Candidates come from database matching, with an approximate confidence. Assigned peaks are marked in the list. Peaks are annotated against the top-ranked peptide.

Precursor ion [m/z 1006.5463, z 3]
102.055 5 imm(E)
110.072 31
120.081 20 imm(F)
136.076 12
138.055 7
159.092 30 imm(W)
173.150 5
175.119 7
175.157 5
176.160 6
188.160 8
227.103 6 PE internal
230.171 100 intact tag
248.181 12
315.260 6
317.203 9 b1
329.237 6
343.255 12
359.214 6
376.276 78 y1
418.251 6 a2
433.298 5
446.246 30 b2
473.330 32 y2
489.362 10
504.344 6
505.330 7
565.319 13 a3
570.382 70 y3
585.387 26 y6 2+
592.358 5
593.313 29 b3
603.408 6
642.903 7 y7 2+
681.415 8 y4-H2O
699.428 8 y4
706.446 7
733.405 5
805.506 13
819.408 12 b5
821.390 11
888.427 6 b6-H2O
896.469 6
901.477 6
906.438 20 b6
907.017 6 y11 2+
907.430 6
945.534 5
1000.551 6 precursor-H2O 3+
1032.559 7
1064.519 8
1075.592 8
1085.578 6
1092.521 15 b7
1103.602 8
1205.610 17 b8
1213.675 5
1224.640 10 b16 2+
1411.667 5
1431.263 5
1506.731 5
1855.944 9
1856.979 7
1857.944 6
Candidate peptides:
- [TMT6plex]-SEFPESWLWNVEDLK[TMT6plex]EPPK[TMT6plex] (confidence 99%)
Chemical formula: C133[13C]12H216N27[15N]3O39; Calculated mass: 3016.6155 Da; Error: +0.5 ppm; Explained intensity: 65%; Organism: Homo sapiens; Neutral mass: 3016.617 Da; Order taken from the database: P4-E5, W9-E12, L14-K15

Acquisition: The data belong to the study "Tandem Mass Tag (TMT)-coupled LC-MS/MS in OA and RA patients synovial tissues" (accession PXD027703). Species: Homo sapiens. Sample details: run type: fraction series; material: synovial tissue; mixed groups: rheumatoid arthritis pools and osteoarthritis pools; extract: high pH reversed-phase peptide fraction. The digest was prepared with trypsin. Spectra were acquired by HCD fragmentation; the instrument was Q Exactive.